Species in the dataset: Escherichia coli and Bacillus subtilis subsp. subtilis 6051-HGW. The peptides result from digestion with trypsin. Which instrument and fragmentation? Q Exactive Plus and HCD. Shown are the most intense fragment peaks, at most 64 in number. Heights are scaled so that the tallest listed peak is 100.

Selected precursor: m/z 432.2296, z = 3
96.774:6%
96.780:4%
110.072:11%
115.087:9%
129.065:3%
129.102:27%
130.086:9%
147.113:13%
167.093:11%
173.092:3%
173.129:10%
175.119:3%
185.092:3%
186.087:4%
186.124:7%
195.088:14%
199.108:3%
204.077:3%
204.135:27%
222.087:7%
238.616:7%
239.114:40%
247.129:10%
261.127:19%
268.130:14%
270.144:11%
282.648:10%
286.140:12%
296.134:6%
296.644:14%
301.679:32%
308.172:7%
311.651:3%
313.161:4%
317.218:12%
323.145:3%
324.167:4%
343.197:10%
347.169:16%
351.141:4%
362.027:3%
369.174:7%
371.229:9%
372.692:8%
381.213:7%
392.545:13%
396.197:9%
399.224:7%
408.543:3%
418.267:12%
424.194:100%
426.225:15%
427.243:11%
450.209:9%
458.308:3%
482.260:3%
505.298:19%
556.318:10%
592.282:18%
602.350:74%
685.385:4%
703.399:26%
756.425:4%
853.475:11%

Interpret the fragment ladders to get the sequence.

The precursor at m/z 432.2296, charge 3+, has a neutral mass of 1293.667 Da.

The y-ion series, read from the C-terminus, with a start of 19.018 (water plus a proton):
y1 147.113: +128.095 = K
y2 204.135: +57.022 = G
y3 317.218: +113.083 = L/I
y4 418.267: +101.049 = T
y5 505.298: +87.031 = S
y6 602.350: +97.052 = P
y7 703.399: +101.049 = T
End of the y ladder to MH+: 591.28 = a gap, not read here

b-ion ladder, read starting at the N-terminus, from a single proton (1.007):
b2 239.114: +238.107 = perhaps H + T (order unknown)
b3 296.134: +57.020 = G
b4 424.194: +128.060 = Q
b6 592.282: +168.088 = perhaps A + P (order unknown)

These steps get as far as <238.107>GQ<168.088>TPSTLGK, leaving the gaps open. L = Leu or Ile.

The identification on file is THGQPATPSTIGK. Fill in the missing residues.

238.107: TH, 238.107 by calculation
168.088: PA, 168.090 by calculation
Total: 1293.668 Da calculated, 1293.667 Da from the precursor.

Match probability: 0.99
Annotation:
- b4, 424.194
- y6, 602.350
- b2, 239.114
- y6++, 301.679
- y1-H2O, 129.102
- y2, 204.135
- y7, 703.399
- y5, 505.298
- b5++, 261.127
- b6, 592.282
- b7++, 347.169
- precursor-H2O+++, 426.225
- int(HG), 195.088
- b6++, 296.644
- int(TPS-H2O), 268.130
- y1, 147.113
- int(TPS), 286.140
- y4, 418.267
- y3, 317.218
- y9-H2O, 853.475
- y9-H2O++, 427.243
- int(HG-CO), 167.093
- imm H, 110.072
- int(PAT), 270.144
- y7-H2O++, 343.197
- a4, 396.197
- y1-NH3, 130.086
- y2-H2O, 186.124
- int(PSTI), 399.224
- b3, 296.134
- int(GQ), 186.087
- y7-H2O, 685.385
- y8-H2O, 756.425
- int(PS), 185.092
- int(TP), 199.108
- int(HGQ), 323.145
- int(AT), 173.092